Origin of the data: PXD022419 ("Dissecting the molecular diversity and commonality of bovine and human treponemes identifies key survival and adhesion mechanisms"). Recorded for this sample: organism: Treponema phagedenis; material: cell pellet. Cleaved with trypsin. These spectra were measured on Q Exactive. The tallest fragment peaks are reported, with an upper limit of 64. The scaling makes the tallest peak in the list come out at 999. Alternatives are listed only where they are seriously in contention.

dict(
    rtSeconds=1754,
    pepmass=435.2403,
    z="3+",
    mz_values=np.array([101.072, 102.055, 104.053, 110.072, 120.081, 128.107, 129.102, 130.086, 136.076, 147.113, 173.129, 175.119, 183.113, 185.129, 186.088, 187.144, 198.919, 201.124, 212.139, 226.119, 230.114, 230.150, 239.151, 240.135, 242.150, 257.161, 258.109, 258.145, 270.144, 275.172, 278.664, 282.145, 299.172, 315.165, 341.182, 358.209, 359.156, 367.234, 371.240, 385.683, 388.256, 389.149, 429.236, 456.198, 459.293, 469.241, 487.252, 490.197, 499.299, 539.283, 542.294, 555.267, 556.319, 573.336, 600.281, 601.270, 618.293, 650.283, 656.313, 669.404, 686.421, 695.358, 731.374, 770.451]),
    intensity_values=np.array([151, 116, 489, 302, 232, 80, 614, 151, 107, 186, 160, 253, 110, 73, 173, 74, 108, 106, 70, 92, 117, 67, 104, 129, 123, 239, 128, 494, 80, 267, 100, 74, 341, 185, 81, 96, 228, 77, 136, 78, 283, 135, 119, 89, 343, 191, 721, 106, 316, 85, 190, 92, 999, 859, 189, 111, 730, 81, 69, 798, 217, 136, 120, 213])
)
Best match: KTQEMINALQK (confidence 99%)
PTMs: none | Elemental formula: C55H98N16O18S | Monoisotopic mass: 1302.6966 Da | Share of listed intensity explained: 60% | Backbone bonds with an ion: 9 of 10 | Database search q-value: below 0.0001 | Protein match: Sec translocon accessory complex subunit YajC (yajC, A0A0B7GY68) | Position in protein: 42-52 | Stretches of unproven order: K1-T2
Fragment annotation: 573.34: y5 | 618.29: b5 | 487.25: b4 | 129.10: y1-H2O | 258.15: y2-NH3 | 104.05: imm(M) | 459.29: y4 | 299.17: int INA | 388.26: y3 | 275.17: y2 | 257.16: y2-H2O | 359.16: int TQE | 686.42: y6 | 469.24: b4-H2O | 600.28: b5-H2O | 147.11: y1 | 186.09: int NA | 101.07: imm(Q) | 130.09: y1-NH3 | 389.15: int QEM | 258.11: int QE | 242.15: int LQ | 731.37: b6 | 429.24: precursor-H2O+++ | 230.11: int TQ | 102.06: imm(E) | 601.27: b5-NH3 | 490.20: int TQEM | 358.21: b3 | 341.18: b3-NH3 | 185.13: int AL | 212.14: b2-H2O | 230.15: b2